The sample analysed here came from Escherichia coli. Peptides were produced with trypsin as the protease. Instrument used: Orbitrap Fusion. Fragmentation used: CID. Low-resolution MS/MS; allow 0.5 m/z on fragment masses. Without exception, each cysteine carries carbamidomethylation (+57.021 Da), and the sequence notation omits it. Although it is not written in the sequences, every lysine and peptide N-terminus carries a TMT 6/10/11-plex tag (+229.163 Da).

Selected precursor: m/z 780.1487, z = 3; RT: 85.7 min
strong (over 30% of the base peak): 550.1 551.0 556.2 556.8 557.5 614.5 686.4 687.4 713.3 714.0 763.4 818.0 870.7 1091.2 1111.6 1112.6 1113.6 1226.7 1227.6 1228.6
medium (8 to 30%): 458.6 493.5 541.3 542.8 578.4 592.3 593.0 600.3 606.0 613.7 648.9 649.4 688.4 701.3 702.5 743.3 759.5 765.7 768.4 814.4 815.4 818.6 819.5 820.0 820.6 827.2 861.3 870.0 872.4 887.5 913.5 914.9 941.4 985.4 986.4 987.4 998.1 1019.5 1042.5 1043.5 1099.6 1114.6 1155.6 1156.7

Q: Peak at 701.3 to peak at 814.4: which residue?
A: The gap amounts to 113.1; the matching residue is leucine or isoleucine (L/I) at residue mass 113.1.

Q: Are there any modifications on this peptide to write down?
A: No, nothing to report.

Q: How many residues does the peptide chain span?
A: The peptide has 17 residues.

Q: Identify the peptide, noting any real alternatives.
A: DLTKPAVLEVITPTQVR
Match confidence: 98%

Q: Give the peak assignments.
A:
  541.3 b3-H2O
  578.4 y10²⁺
  600.3 y5
  648.9 b8²⁺
  701.3 y6
  702.5 y6 M+1
  713.3 b9²⁺
  763.4 b10²⁺
  814.4 y7
  815.4 y7 M+1
  819.5 b11²⁺
  870.0 b12²⁺
  913.5 y8
  941.4 y15²⁺
  1042.5 y9
  1043.5 y9 M+1
  1155.6 y10
  1156.7 y10 M+1

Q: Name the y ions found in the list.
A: y5, y6, y7, y8, y9, y10 and y15.

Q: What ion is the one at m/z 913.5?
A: m/z 913.5: y8, the last 8 residues (VITPTQVR), charge 1+.